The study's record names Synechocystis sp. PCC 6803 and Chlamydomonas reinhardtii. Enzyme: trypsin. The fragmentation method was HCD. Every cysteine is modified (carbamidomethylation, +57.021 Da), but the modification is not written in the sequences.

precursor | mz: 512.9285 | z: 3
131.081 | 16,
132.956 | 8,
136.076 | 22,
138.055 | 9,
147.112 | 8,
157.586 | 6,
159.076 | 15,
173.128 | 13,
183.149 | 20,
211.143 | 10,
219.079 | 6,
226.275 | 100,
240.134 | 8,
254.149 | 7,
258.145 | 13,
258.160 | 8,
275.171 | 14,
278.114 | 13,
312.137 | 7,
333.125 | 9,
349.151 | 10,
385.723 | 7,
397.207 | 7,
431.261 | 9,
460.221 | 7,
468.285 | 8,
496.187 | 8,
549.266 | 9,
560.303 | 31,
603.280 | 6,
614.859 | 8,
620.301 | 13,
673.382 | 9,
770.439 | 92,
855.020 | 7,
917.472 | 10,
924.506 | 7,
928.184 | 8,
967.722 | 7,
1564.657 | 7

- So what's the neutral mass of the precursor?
  Neutral mass: 1535.764 Da; formula: (m/z − 1.00728) × 3.

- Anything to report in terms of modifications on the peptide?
  Yes, the peptide is modified: oxidation on M7.

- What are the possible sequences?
  * ASIYNAM[+15.9949]PIEGVQK (confidence 99%)

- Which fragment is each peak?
  a2 131.08, Imm-Y 136.08, y1 147.11, b2 159.08, internal PI-28 183.15, internal PI 211.14, internal AM[+15.9949] 219.08, b3-18 254.15, y2-17 258.15, y2 275.17, internal YN 278.11, internal NAM[+15.9949] 333.13, internal YNA 349.15, y7^2 385.72, internal PIEG 397.21, y4 431.26, internal YNAM[+15.9949] 496.19, b5 549.27, y5 560.30, b6-17 603.28, b6 620.30, y6 673.38, y7 770.44, y8 917.47

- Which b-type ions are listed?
  b2, b5 and b6.

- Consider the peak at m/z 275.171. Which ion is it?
  m/z 275.171: y2, the last 2 residues (QK), charge 1+.

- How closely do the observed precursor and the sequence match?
  The error is -1.1 ppm relative to the theoretical m/z of 512.9291.

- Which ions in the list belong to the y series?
  y1, y2, y4, y5, y6, y7 and y8.